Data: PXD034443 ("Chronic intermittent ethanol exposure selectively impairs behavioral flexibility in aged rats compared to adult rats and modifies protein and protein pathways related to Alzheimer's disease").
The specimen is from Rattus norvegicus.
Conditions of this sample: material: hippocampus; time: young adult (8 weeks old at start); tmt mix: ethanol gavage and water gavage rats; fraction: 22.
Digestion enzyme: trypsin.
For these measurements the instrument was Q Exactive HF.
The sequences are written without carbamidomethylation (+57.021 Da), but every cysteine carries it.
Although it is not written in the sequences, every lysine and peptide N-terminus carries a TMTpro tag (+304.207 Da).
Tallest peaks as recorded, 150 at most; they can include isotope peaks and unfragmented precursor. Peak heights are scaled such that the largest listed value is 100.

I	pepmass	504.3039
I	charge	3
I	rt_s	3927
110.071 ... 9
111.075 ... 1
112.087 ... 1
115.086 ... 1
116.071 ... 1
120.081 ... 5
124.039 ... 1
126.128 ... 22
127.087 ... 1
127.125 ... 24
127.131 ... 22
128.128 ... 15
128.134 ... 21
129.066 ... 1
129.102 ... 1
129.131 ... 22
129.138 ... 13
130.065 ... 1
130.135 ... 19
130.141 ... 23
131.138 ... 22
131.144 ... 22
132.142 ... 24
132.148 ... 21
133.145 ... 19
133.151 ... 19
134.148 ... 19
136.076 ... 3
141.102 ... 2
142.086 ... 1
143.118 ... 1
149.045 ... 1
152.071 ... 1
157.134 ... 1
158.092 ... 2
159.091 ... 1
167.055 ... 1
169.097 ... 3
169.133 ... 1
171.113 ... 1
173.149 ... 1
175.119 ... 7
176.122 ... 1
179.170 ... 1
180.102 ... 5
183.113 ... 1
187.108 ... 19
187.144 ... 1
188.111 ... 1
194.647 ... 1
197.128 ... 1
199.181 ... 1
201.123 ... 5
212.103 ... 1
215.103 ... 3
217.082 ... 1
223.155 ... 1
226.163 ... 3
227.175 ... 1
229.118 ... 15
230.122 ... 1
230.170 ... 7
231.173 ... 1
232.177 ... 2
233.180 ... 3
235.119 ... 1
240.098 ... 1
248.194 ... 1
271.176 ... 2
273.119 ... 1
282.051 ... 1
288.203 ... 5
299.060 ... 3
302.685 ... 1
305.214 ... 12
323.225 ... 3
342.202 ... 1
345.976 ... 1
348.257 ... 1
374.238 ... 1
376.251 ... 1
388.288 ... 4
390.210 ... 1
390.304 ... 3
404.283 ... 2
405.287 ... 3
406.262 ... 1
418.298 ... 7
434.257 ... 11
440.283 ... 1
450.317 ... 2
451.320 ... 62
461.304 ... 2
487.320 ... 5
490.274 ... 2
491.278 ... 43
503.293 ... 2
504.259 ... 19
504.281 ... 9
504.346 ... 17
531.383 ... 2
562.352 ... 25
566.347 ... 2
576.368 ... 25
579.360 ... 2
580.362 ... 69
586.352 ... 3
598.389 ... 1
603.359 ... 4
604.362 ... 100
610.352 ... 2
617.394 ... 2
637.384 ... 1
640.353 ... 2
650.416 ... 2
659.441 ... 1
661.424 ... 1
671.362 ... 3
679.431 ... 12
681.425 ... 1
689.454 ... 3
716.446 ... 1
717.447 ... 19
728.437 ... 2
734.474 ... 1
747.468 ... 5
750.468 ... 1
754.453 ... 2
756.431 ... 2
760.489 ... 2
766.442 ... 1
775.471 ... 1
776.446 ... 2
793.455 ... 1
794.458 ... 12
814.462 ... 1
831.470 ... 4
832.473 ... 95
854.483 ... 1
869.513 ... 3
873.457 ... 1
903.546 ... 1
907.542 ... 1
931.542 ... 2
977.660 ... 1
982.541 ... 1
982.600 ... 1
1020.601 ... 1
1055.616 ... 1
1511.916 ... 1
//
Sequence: EGLLDVEK
ID confidence: 0.99
Modified residues: only the fixed ones
Formula: C55[13C]14H117N11[15N]4O21
Calculated mass: 1509.8900 Da
Share of listed intensity explained: 80%
Protein match: Guanylate cyclase soluble subunit beta-1 (Gucy1b1, P20595)
Organism: Rattus norvegicus
Precursor neutral mass: 1509.890 Da
Order not shown by the fragments: none
Interpreted peaks: 126.128 = reporter; 127.125 = reporter; 127.131 = reporter; 128.128 = reporter; 128.134 = reporter; 129.131 = reporter; 129.138 = reporter; 130.135 = reporter; 130.141 = reporter; 131.138 = reporter; 131.144 = reporter; 132.142 = reporter; 132.148 = reporter; 133.145 = reporter; 133.151 = reporter; 134.148 = reporter; 143.118 = int GL-CO; 171.113 = int GL; 187.108 = int DV-CO; 188.111 = int DV-CO iso1; 199.181 = int LL-CO; 201.123 = int LD-CO; 215.103 = int DV; 226.163 = y1^2; 227.175 = int LL; 229.118 = int LD; 230.122 = int LD iso1; 305.214 = intact tag; 342.202 = int LLD; 406.262 = a1; 434.257 = b1; 451.320 = y1; 491.278 = b2; 562.352 = y2-H2O; 576.368 = a3; 580.362 = y2; 586.352 = b3-H2O; 604.362 = b3; 661.424 = y3-H2O; 679.431 = y3; 689.454 = a4; 717.447 = b4; 776.446 = y4-H2O; 794.458 = y4; 814.462 = b5-H2O; 832.473 = b5; 903.546 = a6; 907.542 = y5; 931.542 = b6
Probably mixed in: LLQTLHLGTGR (3+), giving 175.119 = y1; 390.210 = y4; 503.293 = y5; 531.383 = b2; 640.353 = y6; 659.441 = b3; 760.489 = b4; 854.483 = y8; 982.541 = y9